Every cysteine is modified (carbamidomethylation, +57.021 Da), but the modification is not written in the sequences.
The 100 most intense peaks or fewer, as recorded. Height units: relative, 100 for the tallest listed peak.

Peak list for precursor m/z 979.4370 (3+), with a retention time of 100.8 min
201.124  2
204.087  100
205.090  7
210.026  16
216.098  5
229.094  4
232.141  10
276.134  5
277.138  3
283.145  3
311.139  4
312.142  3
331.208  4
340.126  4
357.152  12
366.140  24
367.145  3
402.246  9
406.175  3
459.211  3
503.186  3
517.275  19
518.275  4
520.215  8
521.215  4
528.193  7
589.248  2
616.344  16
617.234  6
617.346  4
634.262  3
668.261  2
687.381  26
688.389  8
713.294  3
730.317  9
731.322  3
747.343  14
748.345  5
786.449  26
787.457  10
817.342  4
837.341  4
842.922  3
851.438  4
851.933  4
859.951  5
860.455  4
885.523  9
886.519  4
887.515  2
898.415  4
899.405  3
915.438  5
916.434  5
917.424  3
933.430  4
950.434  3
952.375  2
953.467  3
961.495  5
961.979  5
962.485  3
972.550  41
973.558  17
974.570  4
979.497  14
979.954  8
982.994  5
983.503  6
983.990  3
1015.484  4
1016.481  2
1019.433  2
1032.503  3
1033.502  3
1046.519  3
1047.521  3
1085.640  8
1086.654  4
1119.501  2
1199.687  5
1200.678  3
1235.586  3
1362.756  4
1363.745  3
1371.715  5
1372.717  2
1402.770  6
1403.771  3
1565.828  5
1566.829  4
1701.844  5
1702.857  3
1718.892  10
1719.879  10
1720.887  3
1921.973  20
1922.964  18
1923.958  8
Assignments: 201.124 (internal IS), 204.087 (ox HexNAc), 205.090 (ox HexNAc isotope), 229.094 (b2), 232.141 (y2), 331.208 (y3), 340.126 (b3-NH3), 357.152 (b3), 366.140 (ox HexHexNAc), 367.145 (ox HexHexNAc isotope), 402.246 (y4), 406.175 (internal NQY), 503.186 (b4-NH3), 517.275 (y5), 518.275 (y5 isotope), 520.215 (b4), 521.215 (b4 isotope), 528.193 (ox Hex2HexNAc), 616.344 (y6), 617.234 (b5-NH3), 617.346 (y6 isotope), 634.262 (b5), 687.381 (y7), 688.389 (y7 isotope), 730.317 (b6-NH3), 731.322 (b6-NH3 isotope), 747.343 (b6), 748.345 (b6 isotope), 786.449 (y8), 787.457 (y8 isotope), 817.342 (b7-NH3), 859.951 (Y0++), 860.455 (Y0++ isotope), 885.523 (y9), 886.519 (y9 isotope), 887.515 (y9 2nd isotope), 915.438 (b8-H2O), 916.434 (b8-H2O isotope), 933.430 (b8), 961.495 (Y1++), 972.550 (y10), 973.558 (y10 isotope), 1015.484 (b9-NH3), 1016.481 (b9-NH3 isotope), 1032.503 (b9), 1033.502 (b9 isotope), 1085.640 (y11), 1199.687 (y12), 1362.756 (y13), 1718.892 (Y0), 1921.973 (Y1), 1922.964 (Y1 isotope), 1923.958 (Y1 2nd isotope)
Proposed sequence: NNQYN(HexNAc2Hex5)ISVVAVDAVGR with an M+1 precursor
Confidence in the match: 90%
Elemental formula: C119H195N25O60 | Monoisotopic mass: 2934.2976 Da | Intensity explained: 74% | Protein: Desmocollin-1 (DSC1, Q08554) | Protein's organism: Homo sapiens | Measured neutral mass: 2935.289 Da (M+1 peak)

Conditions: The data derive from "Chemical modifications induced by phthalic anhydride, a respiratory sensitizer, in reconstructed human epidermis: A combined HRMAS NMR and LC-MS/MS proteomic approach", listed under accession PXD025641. Sample species: Homo sapiens. Enzyme used for proteolysis: trypsin. Analysis was carried out on Q Exactive HF.